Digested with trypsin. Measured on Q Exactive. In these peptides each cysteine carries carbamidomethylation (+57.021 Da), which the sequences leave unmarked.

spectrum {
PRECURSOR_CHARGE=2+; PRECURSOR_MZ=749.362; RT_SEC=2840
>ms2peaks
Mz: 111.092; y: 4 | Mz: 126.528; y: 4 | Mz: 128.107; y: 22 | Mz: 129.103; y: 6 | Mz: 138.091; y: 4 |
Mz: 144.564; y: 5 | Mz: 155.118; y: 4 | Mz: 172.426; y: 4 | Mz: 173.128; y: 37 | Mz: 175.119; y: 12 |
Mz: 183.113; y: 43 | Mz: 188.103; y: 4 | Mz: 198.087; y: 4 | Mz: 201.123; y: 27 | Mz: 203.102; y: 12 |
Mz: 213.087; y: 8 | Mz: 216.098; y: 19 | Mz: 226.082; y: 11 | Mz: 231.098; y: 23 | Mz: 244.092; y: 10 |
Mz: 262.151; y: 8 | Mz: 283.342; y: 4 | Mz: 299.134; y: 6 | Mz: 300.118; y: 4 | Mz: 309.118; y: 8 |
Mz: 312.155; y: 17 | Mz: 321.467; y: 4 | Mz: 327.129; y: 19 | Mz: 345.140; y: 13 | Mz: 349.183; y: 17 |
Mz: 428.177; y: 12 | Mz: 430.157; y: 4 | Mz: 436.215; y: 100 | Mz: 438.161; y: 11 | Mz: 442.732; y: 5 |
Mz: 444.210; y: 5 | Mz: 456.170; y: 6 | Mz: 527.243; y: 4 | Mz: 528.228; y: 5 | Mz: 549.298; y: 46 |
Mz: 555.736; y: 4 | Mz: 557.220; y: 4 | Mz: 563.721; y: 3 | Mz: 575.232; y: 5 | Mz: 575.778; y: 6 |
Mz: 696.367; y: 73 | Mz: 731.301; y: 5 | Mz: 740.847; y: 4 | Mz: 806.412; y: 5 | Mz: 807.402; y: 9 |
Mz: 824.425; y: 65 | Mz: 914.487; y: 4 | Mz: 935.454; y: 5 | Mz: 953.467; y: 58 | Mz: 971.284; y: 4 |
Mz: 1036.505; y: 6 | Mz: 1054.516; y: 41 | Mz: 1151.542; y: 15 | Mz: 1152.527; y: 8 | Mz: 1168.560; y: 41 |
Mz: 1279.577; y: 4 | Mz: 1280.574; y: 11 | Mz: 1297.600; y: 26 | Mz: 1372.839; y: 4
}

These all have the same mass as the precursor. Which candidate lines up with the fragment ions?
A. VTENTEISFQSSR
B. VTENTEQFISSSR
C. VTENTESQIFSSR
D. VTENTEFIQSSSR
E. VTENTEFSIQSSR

The answer is VTENTEQFISSSR, option B.

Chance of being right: 99%
Assigned peaks: 173.128 = a2, 175.119 = y1, 183.113 = b2-H2O, 188.103 = int. NT-CO, 198.087 = int. NT-H2O, 201.123 = b2, 203.102 = int. TE-CO, 213.087 = int. TE-H2O, 216.098 = int. NT, 226.082 = int. EN-H2O, 231.098 = int. TE, 244.092 = int. EN, 262.151 = y2, 312.155 = b3-H2O, 327.129 = int. TEN-H2O, 345.140 = int. TEN, 349.183 = y3, 436.215 = y4, 444.210 = b4, 527.243 = b5-H2O, 528.228 = b5-NH3, 549.298 = y5, 575.778 = y10-H2O^2, 696.367 = y6, 740.847 = precursor-NH3^2, 806.412 = y7-H2O, 807.402 = y7-NH3, 824.425 = y7, 935.454 = y8-H2O, 953.467 = y8, 1036.505 = y9-H2O, 1054.516 = y9, 1151.542 = y10-NH3, 1168.560 = y10, 1280.574 = y11-NH3, 1297.600 = y11